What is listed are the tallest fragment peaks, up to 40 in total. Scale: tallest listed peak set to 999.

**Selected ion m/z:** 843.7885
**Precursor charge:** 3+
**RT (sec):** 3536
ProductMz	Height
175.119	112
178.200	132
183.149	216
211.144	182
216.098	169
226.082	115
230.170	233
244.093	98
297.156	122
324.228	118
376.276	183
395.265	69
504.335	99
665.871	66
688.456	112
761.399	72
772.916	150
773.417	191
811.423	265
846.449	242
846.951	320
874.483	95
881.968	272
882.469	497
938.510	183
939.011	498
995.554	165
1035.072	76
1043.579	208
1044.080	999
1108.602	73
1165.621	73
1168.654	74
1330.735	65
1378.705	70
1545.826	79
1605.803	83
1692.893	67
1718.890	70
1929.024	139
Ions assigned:
| m/z | ion |
|---|---|
| 376.276 | y1 |
| 504.335 | y2 |
| 688.456 | y4 |
| 772.916 | y12^2+ |
| 846.449 | y13^2+ |
| 881.968 | y14^2+ |
| 938.510 | y15^2+ |
| 1043.579 | y17^2+ |
| 1168.654 | y8-17 |
| 1035.072 | y17-17^2+ |
| 297.156 | b3-18 |
| 324.228 | internal PIL |
| 395.265 | internal PILA |
| 230.170 | tag ion |
| 773.417 | y12^2+ 13C |
| 846.951 | y13^2+ 13C |
| 882.469 | y14^2+ 13C |
Candidate: VTNEPILAFSQGSPERDALQK[+229.1629] 90%
Modifications: a TMT 6/10/11-plex tag on K21
Intensity explained: 45%
Cleavages seen: 8 of 20
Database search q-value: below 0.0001
From protein: Delta-1-pyrroline-5-carboxylate dehydrogenase, mitochondrial (Aldh4a1, Q8CHT0)
Neutral mass: 2528.344 Da
Residues the ladder does not order: V1-E4, P5-I6, S10-D17, A18-L19

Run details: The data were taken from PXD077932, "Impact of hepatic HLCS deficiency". The sample comes from Mus musculus. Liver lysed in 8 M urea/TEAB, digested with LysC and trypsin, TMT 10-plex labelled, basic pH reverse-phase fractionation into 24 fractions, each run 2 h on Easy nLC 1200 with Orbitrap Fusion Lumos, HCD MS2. The sample: run type: fraction series; material: liver; genotype: Hlcs floxed; time: 24 h fasted; tmt mix: eGFP-injected control and iCre-injected Hlcs liver knockout; fraction: 15. Protein cleavage by trypsin. Instrument and fragmentation method: Orbitrap Fusion Lumos, HCD.